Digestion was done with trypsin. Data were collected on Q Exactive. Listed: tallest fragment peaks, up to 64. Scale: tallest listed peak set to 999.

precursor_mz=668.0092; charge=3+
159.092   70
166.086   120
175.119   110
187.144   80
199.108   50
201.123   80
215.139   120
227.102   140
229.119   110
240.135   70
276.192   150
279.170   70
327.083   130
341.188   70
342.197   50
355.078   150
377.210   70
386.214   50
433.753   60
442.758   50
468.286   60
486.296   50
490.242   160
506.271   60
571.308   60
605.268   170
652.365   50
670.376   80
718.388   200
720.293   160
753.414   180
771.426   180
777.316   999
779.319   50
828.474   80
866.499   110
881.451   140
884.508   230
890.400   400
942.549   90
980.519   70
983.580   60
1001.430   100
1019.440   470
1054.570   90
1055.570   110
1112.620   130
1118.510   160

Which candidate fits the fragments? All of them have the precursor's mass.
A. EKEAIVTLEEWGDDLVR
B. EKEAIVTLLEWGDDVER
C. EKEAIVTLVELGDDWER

The answer is C, EKEAIVTLVELGDDWER. Matched b and y ion counts: 8 for A, 8 for B and 16 for C.

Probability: 0.99
Annotation: 159.09 immonium W; 175.12 y1; 187.14 int(TL-CO); 201.12 int(VT); 215.14 int(TL); 229.12 int(VE); 240.14 b2-H2O; 377.21 b7-H2O 2+; 386.21 b7 2+; 433.75 b8-H2O 2+; 442.76 b8 2+; 490.24 y3; 571.31 b5; 605.27 y4; 652.37 b6-H2O; 670.38 b6; 720.29 y5; 753.41 b7-H2O; 771.43 b7; 777.32 y6; 866.50 b8-H2O; 884.51 b8; 890.40 y7; 983.58 b9; 1001.43 y8-H2O; 1019.44 y8; 1112.62 b10; 1118.51 y9